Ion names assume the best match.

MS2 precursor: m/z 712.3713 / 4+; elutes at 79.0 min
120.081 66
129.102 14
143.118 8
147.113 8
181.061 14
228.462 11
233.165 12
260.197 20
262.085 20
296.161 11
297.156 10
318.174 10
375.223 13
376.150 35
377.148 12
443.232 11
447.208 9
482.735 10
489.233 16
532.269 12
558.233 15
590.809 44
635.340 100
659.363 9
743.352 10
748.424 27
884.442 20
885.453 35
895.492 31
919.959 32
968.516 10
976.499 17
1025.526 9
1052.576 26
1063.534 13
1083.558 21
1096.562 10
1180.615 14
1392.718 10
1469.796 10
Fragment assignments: {"120.081": "immonium F", "129.102": "y1-H2O", "147.113": "y1", "260.197": "y2", "262.085": "b2", "297.156": "internal PAQ", "318.174": "y5 2+", "375.223": "y3", "376.150": "internal PYD", "489.233": "internal LPYD", "635.340": "y5", "743.352": "b7", "748.424": "y6", "884.442": "b16 2+", "895.492": "y7", "919.959": "b17 2+", "968.516": "y16 2+", "976.499": "b18 2+", "1052.576": "y18 2+"}
Ranked matches:
* NM(ox)GKPAQPALSREELEALFLPYDLK, confident
Molecular formula: C128H204N32O39S
Cleavages seen: 11 of 24
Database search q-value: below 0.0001
Order not shown by the fragments: N1-M2, G3-Q7, P8-A9, L10-E16, P21-Y22

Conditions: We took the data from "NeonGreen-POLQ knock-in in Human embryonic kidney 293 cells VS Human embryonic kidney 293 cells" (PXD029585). Source species: Homo sapiens. Nuclear extracts (5 mg) immunoprecipitated with mNeonGreen-Trap magnetic agarose beads, on-bead trypsin/LysC digestion, C18 StageTip desalting; label-free nanoLC-MS/MS on Orbitrap Exploris 480. Enzyme used for proteolysis: trypsin. Setup: Orbitrap Exploris 480, HCD.